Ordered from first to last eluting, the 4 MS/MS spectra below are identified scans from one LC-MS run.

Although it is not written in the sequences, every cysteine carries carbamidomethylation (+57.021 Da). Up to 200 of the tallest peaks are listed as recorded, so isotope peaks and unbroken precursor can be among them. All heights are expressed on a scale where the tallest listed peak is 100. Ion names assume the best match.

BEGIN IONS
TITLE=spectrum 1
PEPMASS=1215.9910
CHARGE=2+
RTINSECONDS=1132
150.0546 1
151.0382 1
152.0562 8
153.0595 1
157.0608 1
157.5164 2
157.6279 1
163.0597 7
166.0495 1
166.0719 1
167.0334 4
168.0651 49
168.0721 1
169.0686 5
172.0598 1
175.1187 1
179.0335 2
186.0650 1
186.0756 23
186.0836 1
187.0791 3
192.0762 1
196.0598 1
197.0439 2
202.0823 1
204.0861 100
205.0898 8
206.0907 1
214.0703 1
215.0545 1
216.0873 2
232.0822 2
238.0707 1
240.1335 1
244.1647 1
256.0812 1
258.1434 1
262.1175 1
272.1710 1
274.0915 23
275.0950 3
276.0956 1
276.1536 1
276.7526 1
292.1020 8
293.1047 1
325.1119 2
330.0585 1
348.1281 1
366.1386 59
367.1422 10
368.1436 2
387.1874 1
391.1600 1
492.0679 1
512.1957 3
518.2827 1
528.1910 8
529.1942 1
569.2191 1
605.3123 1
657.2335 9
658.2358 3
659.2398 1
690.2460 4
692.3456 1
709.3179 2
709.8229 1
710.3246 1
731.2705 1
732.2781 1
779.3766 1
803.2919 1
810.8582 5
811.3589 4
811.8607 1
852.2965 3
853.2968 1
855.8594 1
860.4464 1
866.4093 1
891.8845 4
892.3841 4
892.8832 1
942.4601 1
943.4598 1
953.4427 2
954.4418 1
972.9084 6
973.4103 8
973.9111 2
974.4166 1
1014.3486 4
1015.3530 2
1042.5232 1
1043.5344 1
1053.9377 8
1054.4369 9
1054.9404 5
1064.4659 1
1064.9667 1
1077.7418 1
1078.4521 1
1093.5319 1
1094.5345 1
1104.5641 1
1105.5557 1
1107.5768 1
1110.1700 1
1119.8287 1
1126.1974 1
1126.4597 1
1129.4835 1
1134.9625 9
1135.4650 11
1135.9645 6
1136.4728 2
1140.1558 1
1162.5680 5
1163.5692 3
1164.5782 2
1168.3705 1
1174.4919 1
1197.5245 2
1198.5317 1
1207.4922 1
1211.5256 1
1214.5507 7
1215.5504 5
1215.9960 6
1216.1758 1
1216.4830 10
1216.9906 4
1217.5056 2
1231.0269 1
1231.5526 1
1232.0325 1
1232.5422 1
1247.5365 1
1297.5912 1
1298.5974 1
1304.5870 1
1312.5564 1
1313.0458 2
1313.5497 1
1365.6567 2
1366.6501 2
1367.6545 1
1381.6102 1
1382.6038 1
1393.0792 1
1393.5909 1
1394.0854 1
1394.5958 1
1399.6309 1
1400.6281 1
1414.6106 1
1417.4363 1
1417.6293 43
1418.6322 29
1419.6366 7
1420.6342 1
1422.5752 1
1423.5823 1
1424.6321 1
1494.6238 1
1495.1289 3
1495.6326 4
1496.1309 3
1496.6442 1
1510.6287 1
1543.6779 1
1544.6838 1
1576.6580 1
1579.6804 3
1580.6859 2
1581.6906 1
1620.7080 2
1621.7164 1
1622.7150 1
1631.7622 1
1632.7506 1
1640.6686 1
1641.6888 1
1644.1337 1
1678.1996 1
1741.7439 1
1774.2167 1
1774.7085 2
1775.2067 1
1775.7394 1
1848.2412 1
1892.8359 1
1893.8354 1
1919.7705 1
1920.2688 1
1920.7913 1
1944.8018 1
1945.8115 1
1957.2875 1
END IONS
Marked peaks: oxonium HexNAc-2H2O = 168.0651; oxonium HexNAc-2H2O iso1 = 169.0686; oxonium HexNAc-H2O = 186.0756; oxonium HexNAc-H2O iso1 = 187.0791; int. NS = 202.0823; oxonium HexNAc = 204.0861; oxonium HexNAc iso1 = 205.0898; oxonium HexNAc iso2 = 206.0907; y2-H2O+ = 258.1434; oxonium HexHexNAc = 366.1386; oxonium HexHexNAc iso1 = 367.1422; oxonium HexHexNAc iso2 = 368.1436; y3-H2O+ = 387.1874; oxonium Hex2HexNAc = 528.1910; oxonium Hex2HexNAc iso1 = 529.1942; y5+ = 605.3123; y6+ = 692.3456; Y1++ = 709.3179; Y1++ iso1 = 709.8229; Y1++ iso2 = 710.3246; y7+ = 779.3766; Y2++ = 810.8582; Y2++ iso1 = 811.3589; Y2++ iso2 = 811.8607; y8+ = 866.4093; Y3++ = 891.8845; Y3++ iso1 = 892.3841; Y3++ iso2 = 892.8832; y9+ = 953.4427; y9+ iso1 = 954.4418; Y4++ = 972.9084; Y4++ iso1 = 973.4103; Y4++ iso2 = 973.9111; Y4++ iso3 = 974.4166; Y5++ = 1053.9377; Y5++ iso1 = 1054.4369; Y5++ iso2 = 1054.9404; p++ = 1215.9960; Y1+ = 1417.6293; Y1+ iso1 = 1418.6322; Y1+ iso2 = 1419.6366; Y1+ iso3 = 1420.6342; Y2+ = 1620.7080; Y2+ iso1 = 1621.7164; Y2+ iso2 = 1622.7150
Candidates:
1) FNSSSSSLEEK carrying about 1216 Da of N-glycan of unsettled composition [0.90]

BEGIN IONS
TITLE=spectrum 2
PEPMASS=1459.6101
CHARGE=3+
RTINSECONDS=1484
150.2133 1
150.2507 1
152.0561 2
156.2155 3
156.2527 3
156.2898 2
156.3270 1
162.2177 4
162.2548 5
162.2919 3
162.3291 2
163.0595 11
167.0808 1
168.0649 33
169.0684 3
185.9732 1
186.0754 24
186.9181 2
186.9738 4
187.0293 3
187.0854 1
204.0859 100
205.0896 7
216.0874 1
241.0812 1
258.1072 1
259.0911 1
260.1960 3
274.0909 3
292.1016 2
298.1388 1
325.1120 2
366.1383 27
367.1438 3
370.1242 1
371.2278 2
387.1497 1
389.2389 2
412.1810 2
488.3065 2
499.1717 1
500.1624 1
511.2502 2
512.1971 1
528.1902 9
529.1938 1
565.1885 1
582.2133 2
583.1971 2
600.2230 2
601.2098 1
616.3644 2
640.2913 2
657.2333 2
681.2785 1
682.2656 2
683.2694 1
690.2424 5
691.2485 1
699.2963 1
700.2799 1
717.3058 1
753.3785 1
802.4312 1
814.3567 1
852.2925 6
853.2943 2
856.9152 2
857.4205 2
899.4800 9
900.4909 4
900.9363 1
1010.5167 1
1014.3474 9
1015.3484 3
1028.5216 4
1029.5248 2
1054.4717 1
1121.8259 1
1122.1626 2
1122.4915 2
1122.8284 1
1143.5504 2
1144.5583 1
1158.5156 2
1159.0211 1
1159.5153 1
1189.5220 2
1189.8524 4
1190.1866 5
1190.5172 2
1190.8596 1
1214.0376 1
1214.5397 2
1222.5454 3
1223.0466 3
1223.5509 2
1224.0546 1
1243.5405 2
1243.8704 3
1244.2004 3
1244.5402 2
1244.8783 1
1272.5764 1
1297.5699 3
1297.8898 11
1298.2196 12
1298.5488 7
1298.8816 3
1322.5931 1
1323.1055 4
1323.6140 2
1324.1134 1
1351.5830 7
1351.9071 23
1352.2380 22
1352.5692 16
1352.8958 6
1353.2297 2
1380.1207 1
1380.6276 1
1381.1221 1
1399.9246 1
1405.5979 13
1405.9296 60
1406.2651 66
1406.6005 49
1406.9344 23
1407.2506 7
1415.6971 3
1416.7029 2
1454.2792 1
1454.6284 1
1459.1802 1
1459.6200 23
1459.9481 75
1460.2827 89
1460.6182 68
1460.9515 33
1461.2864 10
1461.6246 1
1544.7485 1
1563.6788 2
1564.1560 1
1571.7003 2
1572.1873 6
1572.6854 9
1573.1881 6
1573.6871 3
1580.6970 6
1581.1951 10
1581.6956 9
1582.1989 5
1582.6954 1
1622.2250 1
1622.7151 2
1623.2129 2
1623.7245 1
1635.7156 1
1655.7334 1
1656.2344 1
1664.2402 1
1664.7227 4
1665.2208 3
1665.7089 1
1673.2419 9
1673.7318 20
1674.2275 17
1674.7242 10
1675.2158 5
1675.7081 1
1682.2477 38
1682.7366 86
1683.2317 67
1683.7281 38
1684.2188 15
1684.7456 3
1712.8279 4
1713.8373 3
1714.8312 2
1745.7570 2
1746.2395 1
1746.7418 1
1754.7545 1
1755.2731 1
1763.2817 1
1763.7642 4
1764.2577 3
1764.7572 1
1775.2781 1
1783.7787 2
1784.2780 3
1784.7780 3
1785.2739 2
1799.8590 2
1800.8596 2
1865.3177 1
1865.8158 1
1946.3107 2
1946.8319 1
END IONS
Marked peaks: oxonium HexNAc-2H2O = 168.0649; oxonium HexNAc-2H2O iso1 = 169.0684; oxonium HexNAc-H2O = 186.0754; oxonium HexNAc = 204.0859; oxonium HexNAc iso1 = 205.0896; int. EE-H2O = 241.0812; int. QE = 258.1072; int. EE = 259.0911; y2+ = 260.1960; int. PAE = 298.1388; oxonium HexHexNAc = 366.1383; oxonium HexHexNAc iso1 = 367.1438; y3-H2O+ = 371.2278; int. QEE = 387.1497; y3+ = 389.2389; int. PGEQ = 412.1810; y4+ = 488.3065; b5-H2O+ = 499.1717; b5-NH3+ = 500.1624; int. PGEQV = 511.2502; oxonium Hex2HexNAc = 528.1902; oxonium Hex2HexNAc iso1 = 529.1938; b6-H2O+ = 600.2230; b6-NH3+ = 601.2098; y5+ = 616.3644; int. PGEQVE = 640.2913; b7-NH3+ = 700.2799; y7+ = 802.4312; y16++ = 856.9152; y16++ iso1 = 857.4205; y8+ = 899.4800; y8+ iso1 = 900.4909; y9-H2O+ = 1010.5167; y9+ = 1028.5216; y9+ iso1 = 1029.5248; Y1+++ = 1121.8259; Y1+++ iso1 = 1122.1626; Y1+++ iso2 = 1122.4915; Y1+++ iso3 = 1122.8284; y10+ = 1143.5504; y10+ iso1 = 1144.5583; y21++ = 1158.5156; y21++ iso1 = 1159.0211; y21++ iso2 = 1159.5153; Y2+++ = 1189.5220; Y2+++ iso1 = 1189.8524; Y2+++ iso2 = 1190.1866; Y2+++ iso3 = 1190.5172; y22-NH3++ = 1214.0376; y22-NH3++ iso1 = 1214.5397; y22++ = 1222.5454; y22++ iso1 = 1223.0466; y22++ iso2 = 1223.5509; y22++ iso3 = 1224.0546; Y3+++ = 1243.5405; Y3+++ iso1 = 1243.8704; Y3+++ iso2 = 1244.2004; Y3+++ iso3 = 1244.5402; y24++ = 1322.5931; y24++ iso1 = 1323.1055; y24++ iso2 = 1323.6140; y24++ iso3 = 1324.1134; y25++ = 1380.1207; y25++ iso1 = 1380.6276; y25++ iso2 = 1381.1221; y13+ = 1415.6971; y13+ iso1 = 1416.7029; y14+ = 1544.7485; Y0++ = 1580.6970; Y0++ iso1 = 1581.1951; Y0++ iso2 = 1581.6956; Y0++ iso3 = 1582.1989; Y1++ = 1682.2477; Y1++ iso1 = 1682.7366; Y1++ iso2 = 1683.2317; Y1++ iso3 = 1683.7281; y16+ = 1712.8279; y16+ iso1 = 1713.8373; y16+ iso2 = 1714.8312; Y2++ = 1783.7787; Y2++ iso1 = 1784.2780; Y2++ iso2 = 1784.7780; Y2++ iso3 = 1785.2739; y17+ = 1799.8590; y17+ iso1 = 1800.8596
Candidates:
1) ENGTDTVQEEEESPAEGSKDEPGEQVELK with an N-glycan of about 1216 Da, composition not settled [0.90]

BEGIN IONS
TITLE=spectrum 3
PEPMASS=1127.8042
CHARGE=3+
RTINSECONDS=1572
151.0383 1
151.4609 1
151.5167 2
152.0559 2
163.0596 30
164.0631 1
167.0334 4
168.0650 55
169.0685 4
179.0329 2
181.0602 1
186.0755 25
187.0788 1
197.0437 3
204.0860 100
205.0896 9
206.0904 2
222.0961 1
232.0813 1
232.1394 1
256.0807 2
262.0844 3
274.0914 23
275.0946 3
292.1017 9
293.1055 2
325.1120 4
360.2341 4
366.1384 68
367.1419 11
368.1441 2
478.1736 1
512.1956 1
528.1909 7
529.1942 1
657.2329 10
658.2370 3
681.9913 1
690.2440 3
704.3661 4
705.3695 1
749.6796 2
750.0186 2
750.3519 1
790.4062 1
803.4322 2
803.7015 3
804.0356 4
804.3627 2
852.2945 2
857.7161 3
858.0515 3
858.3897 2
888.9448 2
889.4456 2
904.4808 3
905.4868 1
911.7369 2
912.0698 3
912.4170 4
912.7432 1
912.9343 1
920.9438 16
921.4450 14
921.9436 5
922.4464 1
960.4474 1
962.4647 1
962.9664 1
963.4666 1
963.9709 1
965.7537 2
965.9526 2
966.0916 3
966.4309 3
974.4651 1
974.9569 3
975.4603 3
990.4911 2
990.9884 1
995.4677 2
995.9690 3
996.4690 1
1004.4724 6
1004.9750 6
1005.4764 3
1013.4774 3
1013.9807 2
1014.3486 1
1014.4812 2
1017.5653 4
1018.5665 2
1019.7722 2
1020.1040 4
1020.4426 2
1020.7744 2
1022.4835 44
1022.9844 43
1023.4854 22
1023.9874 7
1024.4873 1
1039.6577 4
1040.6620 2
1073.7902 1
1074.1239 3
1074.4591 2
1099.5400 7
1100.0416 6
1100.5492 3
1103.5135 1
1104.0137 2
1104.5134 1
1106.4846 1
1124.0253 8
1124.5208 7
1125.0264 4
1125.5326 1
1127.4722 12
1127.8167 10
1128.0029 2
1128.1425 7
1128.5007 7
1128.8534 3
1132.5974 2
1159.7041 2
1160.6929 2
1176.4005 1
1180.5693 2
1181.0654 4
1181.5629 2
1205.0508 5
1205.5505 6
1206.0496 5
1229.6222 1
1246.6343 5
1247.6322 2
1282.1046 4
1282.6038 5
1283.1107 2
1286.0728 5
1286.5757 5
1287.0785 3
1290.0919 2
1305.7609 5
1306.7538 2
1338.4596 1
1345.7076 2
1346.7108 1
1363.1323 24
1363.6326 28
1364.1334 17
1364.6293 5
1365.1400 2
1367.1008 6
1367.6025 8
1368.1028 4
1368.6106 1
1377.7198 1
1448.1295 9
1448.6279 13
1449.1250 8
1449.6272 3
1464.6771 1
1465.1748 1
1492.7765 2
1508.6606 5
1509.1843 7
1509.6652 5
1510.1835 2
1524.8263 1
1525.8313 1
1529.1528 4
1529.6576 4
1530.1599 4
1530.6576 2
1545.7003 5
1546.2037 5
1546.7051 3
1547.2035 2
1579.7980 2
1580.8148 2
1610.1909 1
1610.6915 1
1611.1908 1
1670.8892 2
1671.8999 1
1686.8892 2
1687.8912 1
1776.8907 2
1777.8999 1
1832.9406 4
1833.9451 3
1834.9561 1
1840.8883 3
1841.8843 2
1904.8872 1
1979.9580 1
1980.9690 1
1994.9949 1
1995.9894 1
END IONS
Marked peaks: oxonium HexNAc-2H2O = 168.0650; oxonium HexNAc-2H2O iso1 = 169.0685; oxonium HexNAc-H2O = 186.0755; oxonium HexNAc-H2O iso1 = 187.0788; oxonium HexNAc = 204.0860; oxonium HexNAc iso1 = 205.0896; oxonium HexNAc iso2 = 206.0904; b2+ = 262.0844; y3+ = 360.2341; oxonium HexHexNAc = 366.1384; oxonium HexHexNAc iso1 = 367.1419; oxonium HexHexNAc iso2 = 368.1441; b4-H2O+ = 478.1736; oxonium Hex2HexNAc = 528.1909; oxonium Hex2HexNAc iso1 = 529.1942; Y1+++ = 681.9913; y6+ = 704.3661; y6+ iso1 = 705.3695; Y2+++ = 749.6796; Y2+++ iso1 = 750.0186; Y2+++ iso2 = 750.3519; y14++ = 790.4062; y7+ = 803.4322; Y3+++ = 803.7015; Y3+++ iso1 = 804.0356; Y3+++ iso2 = 804.3627; Y4+++ = 857.7161; Y4+++ iso1 = 858.0515; Y4+++ iso2 = 858.3897; y8+ = 904.4808; y8+ iso1 = 905.4868; Y5+++ = 911.7369; Y5+++ iso1 = 912.0698; Y0++ = 920.9438; Y0++ iso1 = 921.4450; Y0++ iso2 = 921.9436; Y0++ iso3 = 922.4464; y9+ = 1017.5653; y9+ iso1 = 1018.5665; Y1++ = 1022.4835; Y1++ iso1 = 1022.9844; Y1++ iso2 = 1023.4854; Y1++ iso3 = 1023.9874; Y2++ = 1124.0253; Y2++ iso1 = 1124.5208; Y2++ iso2 = 1125.0264; Y2++ iso3 = 1125.5326; y10+ = 1132.5974; Y3++ = 1205.0508; Y3++ iso1 = 1205.5505; Y3++ iso2 = 1206.0496; y11+ = 1246.6343; y11+ iso1 = 1247.6322; Y4++ = 1286.0728; Y4++ iso1 = 1286.5757; Y4++ iso2 = 1287.0785; y12+ = 1345.7076; y12+ iso1 = 1346.7108; Y5++ = 1367.1008; Y5++ iso1 = 1367.6025; Y5++ iso2 = 1368.1028; Y5++ iso3 = 1368.6106; y13+ = 1492.7765; y14+ = 1579.7980; y14+ iso1 = 1580.8148; Y0+ = 1840.8883; Y0+ iso1 = 1841.8843
Candidates:
1) NM(ox)SFVNDLTVTQDGRK, glycosylated (about 1541 Da of glycan, composition uncertain) [0.90]

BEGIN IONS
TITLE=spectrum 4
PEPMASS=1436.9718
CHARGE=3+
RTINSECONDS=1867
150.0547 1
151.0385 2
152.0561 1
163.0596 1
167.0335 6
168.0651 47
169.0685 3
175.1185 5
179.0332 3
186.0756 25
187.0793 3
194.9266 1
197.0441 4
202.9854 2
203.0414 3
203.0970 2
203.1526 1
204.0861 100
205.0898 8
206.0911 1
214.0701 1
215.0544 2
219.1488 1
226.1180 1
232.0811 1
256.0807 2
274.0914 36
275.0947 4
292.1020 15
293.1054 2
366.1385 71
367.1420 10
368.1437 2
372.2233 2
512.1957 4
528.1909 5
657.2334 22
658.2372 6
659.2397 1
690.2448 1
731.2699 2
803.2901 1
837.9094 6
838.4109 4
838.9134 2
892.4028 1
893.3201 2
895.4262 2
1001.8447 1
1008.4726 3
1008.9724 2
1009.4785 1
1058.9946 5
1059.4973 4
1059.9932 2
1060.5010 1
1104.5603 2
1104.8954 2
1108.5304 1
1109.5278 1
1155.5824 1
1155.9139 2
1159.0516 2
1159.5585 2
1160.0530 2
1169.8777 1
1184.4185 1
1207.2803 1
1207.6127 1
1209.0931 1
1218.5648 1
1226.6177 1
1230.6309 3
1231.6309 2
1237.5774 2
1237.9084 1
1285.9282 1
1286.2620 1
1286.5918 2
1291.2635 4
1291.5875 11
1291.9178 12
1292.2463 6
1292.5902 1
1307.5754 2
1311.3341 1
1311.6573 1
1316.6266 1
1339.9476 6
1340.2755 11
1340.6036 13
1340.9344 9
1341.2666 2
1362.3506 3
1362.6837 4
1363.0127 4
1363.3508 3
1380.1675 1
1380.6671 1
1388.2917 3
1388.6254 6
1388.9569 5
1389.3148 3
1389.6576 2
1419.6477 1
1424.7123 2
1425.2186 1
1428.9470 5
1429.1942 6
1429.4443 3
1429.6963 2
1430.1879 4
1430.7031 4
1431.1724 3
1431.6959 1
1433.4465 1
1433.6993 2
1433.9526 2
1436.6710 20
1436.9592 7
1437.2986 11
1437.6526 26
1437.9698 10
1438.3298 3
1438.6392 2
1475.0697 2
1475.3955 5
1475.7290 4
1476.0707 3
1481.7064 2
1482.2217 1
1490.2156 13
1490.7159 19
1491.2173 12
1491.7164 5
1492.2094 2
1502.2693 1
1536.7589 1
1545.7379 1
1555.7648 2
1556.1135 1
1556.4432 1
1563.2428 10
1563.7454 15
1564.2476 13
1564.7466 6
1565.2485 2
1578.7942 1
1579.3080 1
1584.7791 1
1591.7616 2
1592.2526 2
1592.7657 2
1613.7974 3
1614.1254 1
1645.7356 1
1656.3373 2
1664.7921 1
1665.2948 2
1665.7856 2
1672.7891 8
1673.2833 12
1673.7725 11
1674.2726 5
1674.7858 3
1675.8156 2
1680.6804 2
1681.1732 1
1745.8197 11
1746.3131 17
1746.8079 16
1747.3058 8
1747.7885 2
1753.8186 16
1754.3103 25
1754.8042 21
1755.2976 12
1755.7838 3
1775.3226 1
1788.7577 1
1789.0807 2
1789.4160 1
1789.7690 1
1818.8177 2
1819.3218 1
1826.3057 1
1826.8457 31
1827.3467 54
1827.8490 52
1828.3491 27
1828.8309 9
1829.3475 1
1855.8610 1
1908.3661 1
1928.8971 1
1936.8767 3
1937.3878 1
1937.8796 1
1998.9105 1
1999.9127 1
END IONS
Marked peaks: oxonium HexNAc-2H2O = 168.0651; oxonium HexNAc-2H2O iso1 = 169.0685; y1+ = 175.1185; oxonium HexNAc-H2O = 186.0756; oxonium HexNAc-H2O iso1 = 187.0793; oxonium HexNAc = 204.0861; oxonium HexNAc iso1 = 205.0898; oxonium HexNAc iso2 = 206.0911; a2+ = 219.1488; oxonium NeuAc-H2O = 274.0914; oxonium NeuAc-H2O iso1 = 275.0947; oxonium NeuAc = 292.1020; oxonium NeuAc iso1 = 293.1054; oxonium HexHexNAc = 366.1385; oxonium HexHexNAc iso1 = 367.1420; oxonium HexHexNAc iso2 = 368.1437; y3-NH3+ = 372.2233; oxonium HexHexNAcFuc = 512.1957; oxonium Hex2HexNAc = 528.1909; oxonium HexHexNAcNeuAc = 657.2334; oxonium HexHexNAcNeuAc iso1 = 658.2372; oxonium HexHexNAcNeuAc iso2 = 659.2397; y14++ = 837.9094; y14++ iso1 = 838.4109; y14++ iso2 = 838.9134; y15++ = 895.4262; y17++ = 1008.4726; y17++ iso1 = 1008.9724; y17++ iso2 = 1009.4785; y18++ = 1058.9946; y18++ iso1 = 1059.4973; y18++ iso2 = 1059.9932; y18++ iso3 = 1060.5010; y19++ = 1108.5304; y20++ = 1159.0516; y20++ iso1 = 1159.5585; y20++ iso2 = 1160.0530; y11+ = 1230.6309; y11+ iso1 = 1231.6309; Y1++ = 1490.2156; Y1++ iso1 = 1490.7159; Y1++ iso2 = 1491.2173; Y1++ iso3 = 1491.7164; Y1+Fuc++ = 1563.2428; Y1+Fuc++ iso1 = 1563.7454; Y1+Fuc++ iso2 = 1564.2476; Y1+Fuc++ iso3 = 1564.7466; Y2++ = 1591.7616; Y2++ iso1 = 1592.2526; Y2++ iso2 = 1592.7657; Y2+Fuc++ = 1664.7921; Y2+Fuc++ iso1 = 1665.2948; Y2+Fuc++ iso2 = 1665.7856; Y3++ = 1672.7891; Y3++ iso1 = 1673.2833; Y3++ iso2 = 1673.7725; Y3++ iso3 = 1674.2726; Y4++ = 1753.8186; Y4++ iso1 = 1754.3103; Y4++ iso2 = 1754.8042; Y4++ iso3 = 1755.2976; y17-NH3+ = 1998.9105; y17-NH3+ iso1 = 1999.9127
Candidates:
1) FVNVTVTPEDQCRPNNVCTGVLTR plus an N-glycan of composition HexNAc3Hex3Fuc1NeuAc1 (+1532.550 Da), site not determined [0.90]

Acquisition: For digestion, trypsin was used. The fragments were produced by HCD.